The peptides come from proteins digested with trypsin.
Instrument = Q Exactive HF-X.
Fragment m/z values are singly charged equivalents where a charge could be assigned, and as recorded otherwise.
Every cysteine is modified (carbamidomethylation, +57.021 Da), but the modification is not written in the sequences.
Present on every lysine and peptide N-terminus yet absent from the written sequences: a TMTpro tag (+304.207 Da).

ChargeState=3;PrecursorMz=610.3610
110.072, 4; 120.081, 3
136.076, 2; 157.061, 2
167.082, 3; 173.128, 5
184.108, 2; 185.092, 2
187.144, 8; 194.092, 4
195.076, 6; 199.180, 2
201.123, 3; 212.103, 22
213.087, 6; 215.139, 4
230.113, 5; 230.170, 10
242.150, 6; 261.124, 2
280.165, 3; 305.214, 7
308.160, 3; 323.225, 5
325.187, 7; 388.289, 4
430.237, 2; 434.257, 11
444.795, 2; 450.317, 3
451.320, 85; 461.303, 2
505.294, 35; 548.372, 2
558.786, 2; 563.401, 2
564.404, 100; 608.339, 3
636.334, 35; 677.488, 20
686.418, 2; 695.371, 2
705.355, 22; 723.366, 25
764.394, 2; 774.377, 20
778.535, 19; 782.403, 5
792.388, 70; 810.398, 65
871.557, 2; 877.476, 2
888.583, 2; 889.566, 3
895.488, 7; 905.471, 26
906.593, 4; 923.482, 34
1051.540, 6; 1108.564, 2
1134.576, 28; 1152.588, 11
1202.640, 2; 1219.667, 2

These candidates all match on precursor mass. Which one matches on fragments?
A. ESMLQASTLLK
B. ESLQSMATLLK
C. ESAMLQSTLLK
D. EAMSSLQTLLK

Answer: D, EAMSSLQTLLK.

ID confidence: confident, 99%
Peak labels: y1 (451.32); y2 (564.40); y3 (677.49); y4 (778.54); y5 (906.59); b1 (434.26); b2 (505.29); b3 (636.33); b4 (723.37); b5 (810.40); b6 (923.48); b7 (1051.54); b8 (1152.59); y5-H2O (888.58); y5-NH3 (889.57); y5-H2O++ (444.80); b4-H2O (705.36); b5-H2O (792.39); b6-H2O (905.47); b8-H2O (1134.58); a3 (608.34); a4 (695.37); a5 (782.40); a6 (895.49); internal SL-CO (173.13); internal TL-CO (187.14); internal SL (201.12); internal QT-H2O (212.10); internal TL (215.14); internal QT (230.11); internal LQ (242.15); tag ion (305.21)